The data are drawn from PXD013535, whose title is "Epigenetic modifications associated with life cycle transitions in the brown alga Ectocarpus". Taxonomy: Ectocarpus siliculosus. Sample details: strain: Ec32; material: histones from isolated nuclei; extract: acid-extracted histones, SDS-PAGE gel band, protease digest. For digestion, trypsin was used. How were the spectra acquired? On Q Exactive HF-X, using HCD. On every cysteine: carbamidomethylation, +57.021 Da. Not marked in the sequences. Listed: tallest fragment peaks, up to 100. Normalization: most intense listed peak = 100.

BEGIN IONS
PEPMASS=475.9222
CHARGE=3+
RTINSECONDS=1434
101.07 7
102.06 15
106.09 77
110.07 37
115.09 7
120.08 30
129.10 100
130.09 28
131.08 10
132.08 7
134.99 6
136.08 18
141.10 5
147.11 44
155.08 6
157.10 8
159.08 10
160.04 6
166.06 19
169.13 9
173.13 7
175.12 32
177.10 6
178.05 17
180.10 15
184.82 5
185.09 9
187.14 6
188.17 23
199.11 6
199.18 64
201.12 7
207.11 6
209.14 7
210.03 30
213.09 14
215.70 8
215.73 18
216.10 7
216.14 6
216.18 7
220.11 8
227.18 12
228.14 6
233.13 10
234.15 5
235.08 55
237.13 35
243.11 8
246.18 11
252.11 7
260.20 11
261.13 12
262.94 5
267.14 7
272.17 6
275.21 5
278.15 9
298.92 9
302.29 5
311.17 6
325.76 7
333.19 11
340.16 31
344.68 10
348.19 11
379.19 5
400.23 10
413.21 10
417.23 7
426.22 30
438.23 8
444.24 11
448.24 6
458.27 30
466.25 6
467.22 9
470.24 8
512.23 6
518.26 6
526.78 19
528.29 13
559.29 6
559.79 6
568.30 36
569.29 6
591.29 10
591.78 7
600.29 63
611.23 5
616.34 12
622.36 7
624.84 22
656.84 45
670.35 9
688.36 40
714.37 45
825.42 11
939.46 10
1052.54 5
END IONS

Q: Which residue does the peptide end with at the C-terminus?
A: K (lysine).

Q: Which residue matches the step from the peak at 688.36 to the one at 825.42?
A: Peak-to-peak difference 137.06; matches histidine (H), residue mass 137.06.

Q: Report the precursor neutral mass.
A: 1424.745 Da, from (m/z − 1.00728) × 3.

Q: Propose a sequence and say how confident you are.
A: {"ILM(ox)INHPDKGGSK": 0.99}

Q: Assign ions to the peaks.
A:
147.11	y1 +K
234.15	y2 +S
348.19	y4 +GG
688.36	y7 +PDK
344.68	y7++
825.42	y8 +H
413.21	y8++
939.46	y9 +N
470.24	y9++
1052.54	y10 +I
526.78	y10++
600.29	y11++ +M(ox)
656.84	y12++ +L
438.23	y12+++
227.18	b2 +IL
568.30	b10++
129.10	y1-H2O
130.09	y1-NH3
458.27	y5-H2O
670.35	y7-H2O
518.26	y10-NH3++
591.29	y11-H2O++
591.78	y11-NH3++
624.84	y12-CH4SO++
559.29	b10-H2O++
559.79	b10-NH3++
199.18	a2
512.23	int. M(ox)INH
110.07	H immonium